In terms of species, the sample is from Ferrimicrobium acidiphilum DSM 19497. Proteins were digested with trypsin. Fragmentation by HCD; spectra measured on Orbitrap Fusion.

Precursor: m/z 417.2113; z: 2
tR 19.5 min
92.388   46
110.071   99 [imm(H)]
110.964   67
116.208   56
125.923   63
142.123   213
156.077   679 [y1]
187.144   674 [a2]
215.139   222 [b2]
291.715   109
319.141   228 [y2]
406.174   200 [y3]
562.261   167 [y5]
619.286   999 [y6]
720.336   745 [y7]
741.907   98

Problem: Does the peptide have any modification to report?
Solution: No, there is none to report.

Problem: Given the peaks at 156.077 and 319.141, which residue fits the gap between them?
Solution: Measured gap 163.064 versus residue mass 163.063: a match to tyrosine (Y).

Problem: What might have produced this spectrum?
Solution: ITGGVSYH
How sure: 99%

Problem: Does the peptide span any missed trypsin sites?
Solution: Missed cleavages: none.

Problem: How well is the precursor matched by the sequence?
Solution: With a calculated m/z of 417.2112, the error comes to +0.2 ppm.

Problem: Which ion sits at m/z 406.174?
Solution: m/z 406.174 is identified as y3, representing the last 3 residues (SYH), charge 1+.

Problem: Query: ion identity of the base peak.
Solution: Peak at m/z 619.286, assigned y6: the last 6 residues (GGVSYH), charge 1+.